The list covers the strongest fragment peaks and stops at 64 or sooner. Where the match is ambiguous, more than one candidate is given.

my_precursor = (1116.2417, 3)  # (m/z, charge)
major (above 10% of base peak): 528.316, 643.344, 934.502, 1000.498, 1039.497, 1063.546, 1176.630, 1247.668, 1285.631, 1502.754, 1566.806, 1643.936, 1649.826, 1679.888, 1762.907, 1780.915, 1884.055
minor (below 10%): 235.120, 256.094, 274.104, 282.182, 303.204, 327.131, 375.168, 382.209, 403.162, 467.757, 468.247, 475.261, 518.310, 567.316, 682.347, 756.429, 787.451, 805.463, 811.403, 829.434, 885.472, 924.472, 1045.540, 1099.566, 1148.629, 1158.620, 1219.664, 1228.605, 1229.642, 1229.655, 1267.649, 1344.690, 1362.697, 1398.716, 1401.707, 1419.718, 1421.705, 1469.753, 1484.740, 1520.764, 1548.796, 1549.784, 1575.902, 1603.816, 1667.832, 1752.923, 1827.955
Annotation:
1566.81 → y15
528.32 → y5
1285.63 → y12
1247.67 → b12
1176.63 → b11
1063.55 → b10
1780.92 → b17
1000.50 → y9
1502.75 → b15-H2O
1679.89 → y16
1762.91 → b17-H2O
934.50 → b9
643.34 → y6
1649.83 → b16-H2O
1398.72 → y13
1099.57 → y10
1667.83 → b16
1520.76 → b15
1419.72 → b14
885.47 → y8
1158.62 → b11-H2O
1045.54 → b10-H2O
468.25 → int. PAIGE
282.18 → int. PLA
805.46 → b8
756.43 → y7
1362.70 → b13
518.31 → b5
256.09 → int. N[+0.9840]GT-H2O
1469.75 → y14
235.12 → b2
303.20 → y3
1344.69 → b13-H2O
1228.61 → y11
567.32 → int. PAIGEV
382.21 → int. PQGV
1549.78 → y15-NH3
1752.92 → a17
274.10 → int. N[+0.9840]GT
1148.63 → a11
467.76 → b9^2
787.45 → b8-H2O
1548.80 → y15-H2O
1229.66 → b12-H2O
1219.66 → a12
1401.71 → b14-H2O
Assignment: HPLAVSSLEELAN[+0.9840]GTFLPAIGEVDELDPQGVK, almost certain
Chemical formula: C149H236N36O51
Intensity explained: 83%
Cleavages seen: 23 of 31

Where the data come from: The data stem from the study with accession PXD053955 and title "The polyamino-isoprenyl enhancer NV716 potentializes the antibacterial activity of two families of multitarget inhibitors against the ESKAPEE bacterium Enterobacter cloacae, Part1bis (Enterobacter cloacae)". Sample organism: Enterobacter cloacae. Sample details: strain: ATCC 23355; material: cell lysate; extract: streptavidin enrichment of click-labelled proteins. Cleavage enzyme: trypsin. The mass spectrometer used for acquisition was Q Exactive Plus. Note that fragments of known charge are reported as if singly charged.